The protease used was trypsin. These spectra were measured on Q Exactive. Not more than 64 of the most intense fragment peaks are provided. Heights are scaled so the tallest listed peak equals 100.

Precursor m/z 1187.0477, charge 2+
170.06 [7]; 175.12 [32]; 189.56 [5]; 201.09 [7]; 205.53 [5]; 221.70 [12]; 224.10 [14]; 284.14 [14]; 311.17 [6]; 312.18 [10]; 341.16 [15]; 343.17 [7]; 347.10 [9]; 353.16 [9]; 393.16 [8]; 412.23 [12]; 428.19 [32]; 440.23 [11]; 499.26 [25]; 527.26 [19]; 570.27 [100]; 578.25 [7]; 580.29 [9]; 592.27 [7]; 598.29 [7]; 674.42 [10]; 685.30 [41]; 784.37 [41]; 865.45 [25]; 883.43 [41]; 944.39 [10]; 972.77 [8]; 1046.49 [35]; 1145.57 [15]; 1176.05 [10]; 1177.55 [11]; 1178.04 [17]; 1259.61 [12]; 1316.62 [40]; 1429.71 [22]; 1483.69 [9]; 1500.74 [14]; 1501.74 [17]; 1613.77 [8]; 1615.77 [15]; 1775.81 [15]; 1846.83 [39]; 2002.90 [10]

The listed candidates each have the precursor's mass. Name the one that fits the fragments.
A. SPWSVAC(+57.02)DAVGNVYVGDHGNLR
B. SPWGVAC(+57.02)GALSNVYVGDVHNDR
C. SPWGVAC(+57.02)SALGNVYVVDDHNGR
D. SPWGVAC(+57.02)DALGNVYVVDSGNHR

D.

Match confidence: firm
What each peak is:
175.12,y1
312.18,y2
570.27,y5
685.30,y6
784.37,y7
883.43,y8
1046.49,y9
1145.57,y10
1259.61,y11
1316.62,y12
1429.71,y13
1500.74,y14
1615.77,y15
1775.81,y16
1846.83,y17
2002.90,y19
428.19,b4
527.26,b5
598.29,b6
944.39,b9
353.16,b3-H2O
580.29,b6-H2O
343.17,a3
499.26,a5
1178.04,parent-H2O 2+
284.14,internal PW
341.16,internal PWG
347.10,internal AC(+57.02)D
440.23,internal PWGV
1501.74,y14 13C